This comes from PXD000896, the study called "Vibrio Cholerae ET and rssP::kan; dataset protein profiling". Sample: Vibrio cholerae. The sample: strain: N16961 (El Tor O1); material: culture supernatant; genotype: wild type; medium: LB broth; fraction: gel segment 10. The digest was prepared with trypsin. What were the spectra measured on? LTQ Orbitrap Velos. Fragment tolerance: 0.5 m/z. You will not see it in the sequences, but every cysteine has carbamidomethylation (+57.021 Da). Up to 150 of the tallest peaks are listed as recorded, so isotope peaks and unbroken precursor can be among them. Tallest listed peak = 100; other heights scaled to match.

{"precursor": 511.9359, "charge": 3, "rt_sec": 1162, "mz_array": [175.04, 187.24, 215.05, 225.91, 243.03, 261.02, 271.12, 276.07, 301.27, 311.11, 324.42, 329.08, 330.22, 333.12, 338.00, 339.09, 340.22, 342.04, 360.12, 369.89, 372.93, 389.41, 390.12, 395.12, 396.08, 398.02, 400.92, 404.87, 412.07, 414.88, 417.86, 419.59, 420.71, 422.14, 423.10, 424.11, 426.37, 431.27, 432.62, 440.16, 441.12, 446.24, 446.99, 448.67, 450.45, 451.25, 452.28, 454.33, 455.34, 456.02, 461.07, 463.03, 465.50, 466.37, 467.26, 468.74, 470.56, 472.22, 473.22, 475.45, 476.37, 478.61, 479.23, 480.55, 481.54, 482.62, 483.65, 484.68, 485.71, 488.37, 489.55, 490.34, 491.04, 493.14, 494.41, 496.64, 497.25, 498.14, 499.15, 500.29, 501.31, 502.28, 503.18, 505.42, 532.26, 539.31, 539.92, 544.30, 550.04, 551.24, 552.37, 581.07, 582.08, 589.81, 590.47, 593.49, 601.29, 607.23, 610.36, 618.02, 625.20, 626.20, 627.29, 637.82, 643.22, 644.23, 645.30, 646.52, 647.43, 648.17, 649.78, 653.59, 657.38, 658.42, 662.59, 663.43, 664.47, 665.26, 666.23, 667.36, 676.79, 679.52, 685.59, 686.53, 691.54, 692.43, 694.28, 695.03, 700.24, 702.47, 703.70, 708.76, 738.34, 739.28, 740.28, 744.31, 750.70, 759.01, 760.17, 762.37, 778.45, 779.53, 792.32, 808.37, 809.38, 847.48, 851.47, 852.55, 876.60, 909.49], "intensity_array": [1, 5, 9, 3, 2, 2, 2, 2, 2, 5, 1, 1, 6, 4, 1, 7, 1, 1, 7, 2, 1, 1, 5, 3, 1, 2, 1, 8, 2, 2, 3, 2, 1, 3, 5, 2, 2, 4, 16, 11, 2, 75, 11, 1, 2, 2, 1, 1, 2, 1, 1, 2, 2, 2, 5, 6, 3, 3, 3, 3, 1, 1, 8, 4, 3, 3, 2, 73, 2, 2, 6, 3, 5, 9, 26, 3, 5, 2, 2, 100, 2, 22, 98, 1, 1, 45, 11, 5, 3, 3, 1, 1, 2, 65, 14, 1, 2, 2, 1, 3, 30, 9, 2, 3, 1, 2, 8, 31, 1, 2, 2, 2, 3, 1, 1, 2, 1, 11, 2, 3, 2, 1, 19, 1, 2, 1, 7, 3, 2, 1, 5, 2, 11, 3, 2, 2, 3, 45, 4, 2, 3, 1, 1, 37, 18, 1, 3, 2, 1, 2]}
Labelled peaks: 446.24 (y7++), 589.81 (y10++), 539.31 (y9++), 646.52 (y11++), 625.20 (b6-H2O), 685.59 (b12-H2O++), 665.26 (y5), 738.34 (b7-H2O), 440.16 (b4-NH3), 626.20 (b6-H2O 13C), 215.05 (a2), 739.28 (b7-H2O 13C), 551.24 (y4), 778.45 (y6), 666.23 (y5 13C), 441.12 (b4-NH3 13C), 243.03 (b2), 779.53 (y6 13C), 552.37 (y4 13C)
Best hit: QNLTADLLNM[+15.9949]KEK
Confidence: 0.99
Error: -0.6 ppm; Explained intensity: 30%; Source protein: Multifunctional-autoprocessing repeats-in-toxin (rtxA, Q9KS12); Organism: Vibrio cholerae; Precursor neutral mass: 1532.786 Da